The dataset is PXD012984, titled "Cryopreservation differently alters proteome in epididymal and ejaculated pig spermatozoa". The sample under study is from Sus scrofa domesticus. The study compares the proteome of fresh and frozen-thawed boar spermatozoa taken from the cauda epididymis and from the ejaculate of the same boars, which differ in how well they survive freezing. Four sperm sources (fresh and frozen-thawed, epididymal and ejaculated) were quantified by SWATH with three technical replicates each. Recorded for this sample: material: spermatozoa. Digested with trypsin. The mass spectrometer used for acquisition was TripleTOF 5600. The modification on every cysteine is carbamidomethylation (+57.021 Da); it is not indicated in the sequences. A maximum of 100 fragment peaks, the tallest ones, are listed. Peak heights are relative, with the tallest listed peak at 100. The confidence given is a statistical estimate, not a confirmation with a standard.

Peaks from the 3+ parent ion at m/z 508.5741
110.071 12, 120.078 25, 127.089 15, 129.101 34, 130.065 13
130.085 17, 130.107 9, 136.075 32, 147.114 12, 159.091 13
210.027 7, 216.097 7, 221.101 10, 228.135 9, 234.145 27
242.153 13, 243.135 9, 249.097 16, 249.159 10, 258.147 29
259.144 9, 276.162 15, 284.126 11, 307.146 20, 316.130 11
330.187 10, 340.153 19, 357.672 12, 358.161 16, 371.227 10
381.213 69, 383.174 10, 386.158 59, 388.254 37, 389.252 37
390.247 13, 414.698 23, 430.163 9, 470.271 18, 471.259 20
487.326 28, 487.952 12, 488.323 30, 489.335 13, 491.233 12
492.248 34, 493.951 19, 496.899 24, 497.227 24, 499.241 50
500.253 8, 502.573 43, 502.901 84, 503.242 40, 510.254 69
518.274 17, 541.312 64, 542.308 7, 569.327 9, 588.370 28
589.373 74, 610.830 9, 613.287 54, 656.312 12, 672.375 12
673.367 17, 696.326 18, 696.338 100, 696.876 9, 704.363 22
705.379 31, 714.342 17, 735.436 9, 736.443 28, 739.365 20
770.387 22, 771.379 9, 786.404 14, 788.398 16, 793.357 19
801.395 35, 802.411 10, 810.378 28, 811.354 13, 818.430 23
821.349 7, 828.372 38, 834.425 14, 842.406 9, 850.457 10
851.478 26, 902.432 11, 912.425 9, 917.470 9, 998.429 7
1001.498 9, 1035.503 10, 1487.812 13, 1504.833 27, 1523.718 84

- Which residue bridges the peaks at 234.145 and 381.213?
  Gap of 147.068 observed, consistent with residue mass 147.068 for phenylalanine (F).

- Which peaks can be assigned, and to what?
  110.071 H immonium | 120.078 F immonium | 129.101 y1-H2O | 130.085 y1-NH3 | 147.114 y1 | 159.091 W immonium | 216.097 NT internal | 221.101 a2 | 228.135 LN internal | 234.145 y2 | 249.097 b2 | 307.146 b5^2 | 316.130 WE internal | 340.153 y5-NH3^2 | 357.672 b6^2 | 358.161 a3 | 381.213 y3 | 386.158 b3 | 414.698 b7^2 | 492.248 y4-H2O | 499.241 b4 | 502.573 parent-H2O^3 | 502.901 parent-NH3^3 | 510.254 y4 | 613.287 b5 | 696.326 b6-H2O | 696.338 y5 | 714.342 b6 | 793.357 y6-NH3 | 810.378 y6 | 811.354 b7-NH3 | 828.372 b7

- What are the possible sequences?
    [Gln->pyro-Glu]-QHHLNTNWEFSK (confidence 99%)

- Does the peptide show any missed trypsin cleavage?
  No site was missed.